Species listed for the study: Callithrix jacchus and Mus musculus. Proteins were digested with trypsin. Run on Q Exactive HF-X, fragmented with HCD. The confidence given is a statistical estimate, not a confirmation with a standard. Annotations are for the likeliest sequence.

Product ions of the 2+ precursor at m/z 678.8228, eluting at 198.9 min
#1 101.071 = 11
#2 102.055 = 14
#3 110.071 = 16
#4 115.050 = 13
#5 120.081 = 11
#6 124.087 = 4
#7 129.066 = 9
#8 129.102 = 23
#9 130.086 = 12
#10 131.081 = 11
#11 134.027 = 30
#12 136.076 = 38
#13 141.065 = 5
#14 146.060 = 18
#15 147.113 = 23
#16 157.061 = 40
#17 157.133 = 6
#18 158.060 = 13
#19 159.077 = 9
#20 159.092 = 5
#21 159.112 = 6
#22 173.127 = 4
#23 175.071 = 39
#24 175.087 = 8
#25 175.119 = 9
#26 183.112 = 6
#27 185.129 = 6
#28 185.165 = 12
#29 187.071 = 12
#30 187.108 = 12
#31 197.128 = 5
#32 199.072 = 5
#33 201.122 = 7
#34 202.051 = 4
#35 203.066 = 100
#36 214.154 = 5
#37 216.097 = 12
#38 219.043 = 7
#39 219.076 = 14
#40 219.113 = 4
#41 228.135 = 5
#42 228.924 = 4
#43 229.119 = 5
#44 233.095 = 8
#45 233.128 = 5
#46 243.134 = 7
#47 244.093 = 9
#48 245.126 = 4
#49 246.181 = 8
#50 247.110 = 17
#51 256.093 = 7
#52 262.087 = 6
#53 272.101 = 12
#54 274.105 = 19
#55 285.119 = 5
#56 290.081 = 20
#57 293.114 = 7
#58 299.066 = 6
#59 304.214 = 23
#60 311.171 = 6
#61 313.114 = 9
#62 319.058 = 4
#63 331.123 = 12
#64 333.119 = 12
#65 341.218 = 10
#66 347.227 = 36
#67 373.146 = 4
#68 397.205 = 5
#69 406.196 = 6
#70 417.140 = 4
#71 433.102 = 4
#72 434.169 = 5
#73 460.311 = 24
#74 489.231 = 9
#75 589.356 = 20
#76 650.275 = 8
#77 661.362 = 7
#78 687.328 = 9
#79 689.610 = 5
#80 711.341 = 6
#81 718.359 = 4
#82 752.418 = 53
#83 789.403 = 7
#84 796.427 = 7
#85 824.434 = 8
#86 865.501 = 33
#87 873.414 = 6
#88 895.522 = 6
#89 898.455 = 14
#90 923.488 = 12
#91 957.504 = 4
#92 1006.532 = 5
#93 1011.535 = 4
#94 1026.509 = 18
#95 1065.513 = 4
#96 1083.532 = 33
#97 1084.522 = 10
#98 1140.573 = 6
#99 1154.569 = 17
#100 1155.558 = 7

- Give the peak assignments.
  147.113 -> y1 +K, 246.181 -> y2 +V, 347.227 -> y3 +T, 460.311 -> y4 +L, 589.356 -> y5 +E, 752.418 -> y6 +Y, 865.501 -> y7 +L, 1026.509 -> y8 +C(+58.01), 1083.532 -> y9 +G, 1154.569 -> y10 +A, 203.066 -> b2 +SD, 274.105 -> b3 +A, 331.123 -> b4 +G, 129.102 -> y1-18, 130.086 -> y1-17, 1065.513 -> y9-18, 256.093 -> b3-18, 313.114 -> b4-18, 175.071 -> a2, 101.071 -> int(AG-28), 129.066 -> int(AG), 159.077 -> int(DA-28), 173.127 -> int(TV-28), 183.112 -> int(TV-18), 187.071 -> int(DA), 201.122 -> int(TV), 219.043 -> int(GC(+58.01)), 243.134 -> int(EL), 244.093 -> int(DAG), 290.081 -> int(AGC(+58.01)), 293.114 -> int(YE), 406.196 -> int(LYE), 102.055 -> immonium E, 136.076 -> immonium Y

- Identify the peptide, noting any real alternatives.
  SDAGC(+58.01)LYELTVK 99%

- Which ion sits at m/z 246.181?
  The ion observed at m/z 246.181 is y2. It represents the last 2 residues (VK), charge 1+.